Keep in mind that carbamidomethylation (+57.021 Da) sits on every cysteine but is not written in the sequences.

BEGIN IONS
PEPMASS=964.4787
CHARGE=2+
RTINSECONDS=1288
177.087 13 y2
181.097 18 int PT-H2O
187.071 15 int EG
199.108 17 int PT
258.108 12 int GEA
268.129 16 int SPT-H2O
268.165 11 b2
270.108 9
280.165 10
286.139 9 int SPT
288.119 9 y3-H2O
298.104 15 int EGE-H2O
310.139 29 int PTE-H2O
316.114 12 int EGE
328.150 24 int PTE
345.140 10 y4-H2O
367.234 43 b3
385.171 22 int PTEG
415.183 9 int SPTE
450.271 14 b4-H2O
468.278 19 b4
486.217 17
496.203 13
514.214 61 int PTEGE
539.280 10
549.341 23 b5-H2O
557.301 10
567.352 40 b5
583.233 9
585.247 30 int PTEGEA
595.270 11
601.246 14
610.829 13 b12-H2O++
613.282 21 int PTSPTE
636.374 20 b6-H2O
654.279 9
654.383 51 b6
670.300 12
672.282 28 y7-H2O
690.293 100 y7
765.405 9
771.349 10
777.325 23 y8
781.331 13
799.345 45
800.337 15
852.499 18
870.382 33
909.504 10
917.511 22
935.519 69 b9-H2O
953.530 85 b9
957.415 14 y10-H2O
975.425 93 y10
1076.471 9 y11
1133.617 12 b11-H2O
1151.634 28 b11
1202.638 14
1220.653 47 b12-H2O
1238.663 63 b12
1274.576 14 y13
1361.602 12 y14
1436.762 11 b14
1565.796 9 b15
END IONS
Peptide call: (ac)-KPVTVSPTTPTSPTEGEAS [99%]
Modified residues: acetylation on the N-terminus
Matched intensity: 79%
Backbone bonds with an ion: 12 of 18
Protein: Cytoplasmic dynein 1 light intermediate chain 1 (DYNC1LI1, Q9Y6G9)
Order not fixed by the main ion series: K1-P2, P7-T8, P10-T11, P13-T14, G16-E17, A18-S19

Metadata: Organism: Homo sapiens. Recorded for this sample: run type: fraction series; strain: Jurkat; material: cell lysate; extract: ubiquitinated peptides (COFRADIC enrichment); method: Q Exactive. Tandem mass spectra were obtained by HCD.